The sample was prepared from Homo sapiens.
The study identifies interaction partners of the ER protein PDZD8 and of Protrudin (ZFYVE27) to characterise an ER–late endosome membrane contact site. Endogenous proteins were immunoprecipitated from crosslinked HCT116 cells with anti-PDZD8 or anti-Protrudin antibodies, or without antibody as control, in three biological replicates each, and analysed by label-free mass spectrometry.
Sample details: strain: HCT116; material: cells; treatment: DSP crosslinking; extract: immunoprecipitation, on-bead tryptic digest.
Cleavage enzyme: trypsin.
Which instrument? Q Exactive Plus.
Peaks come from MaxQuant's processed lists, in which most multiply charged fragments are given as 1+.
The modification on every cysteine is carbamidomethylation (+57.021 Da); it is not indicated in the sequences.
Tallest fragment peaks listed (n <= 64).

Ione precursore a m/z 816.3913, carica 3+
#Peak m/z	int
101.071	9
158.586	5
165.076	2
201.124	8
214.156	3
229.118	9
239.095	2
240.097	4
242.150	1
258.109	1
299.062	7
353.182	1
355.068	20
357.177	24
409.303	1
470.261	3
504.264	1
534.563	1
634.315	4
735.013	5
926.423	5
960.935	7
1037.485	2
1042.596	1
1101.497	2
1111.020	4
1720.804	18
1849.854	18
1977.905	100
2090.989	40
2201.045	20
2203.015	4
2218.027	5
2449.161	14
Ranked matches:
* VEQLGAEGNVEESQKVMDEVEK | 90%
PTMs: none
Chemical formula: C101H167N27O41S
Monoisotopic mass: 2446.1533 Da
Mass error: -0.5 ppm
Intensity explained: 74%
Cleavages seen: 6 of 21
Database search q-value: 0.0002
Organism: Homo sapiens
Residues the ladder does not order: V1-E2, G5-A6, G8-D18, E19-K22
Annotated peaks:
y4 504.264
y15 1720.804
y16 1849.854
y18 1977.905
y19 2090.989
b2 229.118
b3 357.177
b4 470.261
y19-17^2 1037.485
y20-18 2201.045
a2 201.124
internal QL-28 214.156
internal EQ-18 240.097
internal QL 242.150
internal EQ 258.109
imm Q 101.071